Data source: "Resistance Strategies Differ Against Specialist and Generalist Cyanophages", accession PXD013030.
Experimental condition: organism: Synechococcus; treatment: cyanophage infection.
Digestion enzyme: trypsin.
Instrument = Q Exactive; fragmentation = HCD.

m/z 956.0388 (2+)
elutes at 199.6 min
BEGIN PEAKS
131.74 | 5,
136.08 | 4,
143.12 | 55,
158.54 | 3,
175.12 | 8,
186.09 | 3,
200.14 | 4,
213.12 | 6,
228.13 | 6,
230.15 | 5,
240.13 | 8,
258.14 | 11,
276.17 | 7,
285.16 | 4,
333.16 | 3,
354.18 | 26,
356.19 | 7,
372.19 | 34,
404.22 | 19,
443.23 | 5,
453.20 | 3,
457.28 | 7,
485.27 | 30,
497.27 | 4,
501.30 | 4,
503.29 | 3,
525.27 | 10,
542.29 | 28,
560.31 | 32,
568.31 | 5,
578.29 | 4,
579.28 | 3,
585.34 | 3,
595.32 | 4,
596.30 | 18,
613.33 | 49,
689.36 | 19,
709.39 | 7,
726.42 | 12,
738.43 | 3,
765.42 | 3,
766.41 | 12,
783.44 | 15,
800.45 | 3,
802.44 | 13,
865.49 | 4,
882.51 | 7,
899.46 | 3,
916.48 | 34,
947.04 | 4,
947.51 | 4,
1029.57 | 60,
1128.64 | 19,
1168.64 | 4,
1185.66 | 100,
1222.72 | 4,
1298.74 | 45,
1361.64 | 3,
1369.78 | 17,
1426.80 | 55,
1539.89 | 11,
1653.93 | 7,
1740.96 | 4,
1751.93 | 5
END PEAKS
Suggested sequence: (cam)-LSNLGALGVLNLEGVQTR 45% or something else 55%
Observed mass: 1910.063 Da
Peak labels: {"y(11)": 1185.66, "y(9)": 1029.57, "y(14)": 1426.80, "a(1)": 143.12, "b(6)": 613.33, "y(12)": 1298.74, "b(3)": 372.19, "y(8)": 916.48, "y(5)": 560.31, "b(4)": 485.27, "b(5)": 542.29, "b(3)-H2O": 354.18, "y(10)": 1128.64, "y(6)": 689.36, "y(3)": 404.22, "b(6)-NH3": 596.30, "y(13)": 1369.78, "b(8)": 783.44, "y(7)": 802.44, "b(8)-NH3": 766.41, "b(7)": 726.42, "b(2)": 258.14, "y(15)": 1539.89, "b(5)-NH3": 525.27, "y(1)": 175.12, "b(2)-H2O": 240.13, "b(9)": 882.51, "y(16)": 1653.93, "b(7)-NH3": 709.39, "y(2)": 276.17, "a(4)": 457.28, "int(NLGA)": 356.19, "int(NL)": 228.13, "a(2)": 230.15, "int(NLG)": 285.16, "y(11)-NH3": 1168.64, "b(6)-H2O": 595.32, "b(12)": 1222.72, "y(17)": 1740.96, "int(NL-CO)": 200.14, "a(6)": 585.34, "y(4)": 503.29, "b(8)-H2O": 765.42, "y(8)-NH3": 899.46}